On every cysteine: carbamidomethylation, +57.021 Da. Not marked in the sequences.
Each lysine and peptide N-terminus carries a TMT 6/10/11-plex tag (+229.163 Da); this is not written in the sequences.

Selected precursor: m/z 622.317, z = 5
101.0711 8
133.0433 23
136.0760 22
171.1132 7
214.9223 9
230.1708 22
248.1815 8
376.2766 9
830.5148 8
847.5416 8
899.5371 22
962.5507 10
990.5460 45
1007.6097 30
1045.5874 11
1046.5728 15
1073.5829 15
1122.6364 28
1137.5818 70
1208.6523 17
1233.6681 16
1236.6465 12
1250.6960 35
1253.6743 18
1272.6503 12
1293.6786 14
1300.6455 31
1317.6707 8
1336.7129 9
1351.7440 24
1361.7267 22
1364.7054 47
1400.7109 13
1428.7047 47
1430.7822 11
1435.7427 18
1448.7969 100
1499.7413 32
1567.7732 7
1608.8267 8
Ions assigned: 1448.7969 is y8, 1137.5818 is b5, 1364.7054 is b7-CH4SO, 1428.7047 is b7, 990.5460 is b4, 1250.6960 is y6, 1499.7413 is b8, 1300.6455 is b6, 1007.6097 is y4, 1122.6364 is y5, 1351.7440 is y7, 133.0433 is imm(C(cam)), 230.1708 is tag ion, 136.0760 is imm(Y), 1435.7427 is b8-CH4SO, 1233.6681 is y6-NH3, 1073.5829 is b5-CH4SO, 1400.7109 is a7, 1272.6503 is a6, 1236.6465 is b6-CH4SO, 1430.7822 is y8-H2O, 962.5507 is a4, 376.2766 is y1, 830.5148 is b3, 1608.8267 is y9, 101.0711 is imm(Q)
Peptide matches:
1. KENCM(ox)YQACPTQDCNKK | 0.99
PTMs: oxidation on M5
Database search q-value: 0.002
From protein: Replication protein A 70 kDa DNA-binding subunit (RPA1, P27694)
Residues: 473-489

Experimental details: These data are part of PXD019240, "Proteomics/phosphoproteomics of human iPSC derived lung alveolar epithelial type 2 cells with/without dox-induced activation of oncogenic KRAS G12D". The sample was taken from Homo sapiens. Recorded for this sample: strain: iPSC line with NKX2-1 GFP and SFTPC tdTomato reporters; material: iPSC-derived alveolar epithelial type 2 cells; genotype: doxycycline-inducible KRAS G12D in AAVS1; extract: whole proteome; tmt mix: doxycycline vs vehicle. enzyme=trypsin. Instrument: Q Exactive HF-X. Note that fragments of known charge are reported as if singly charged.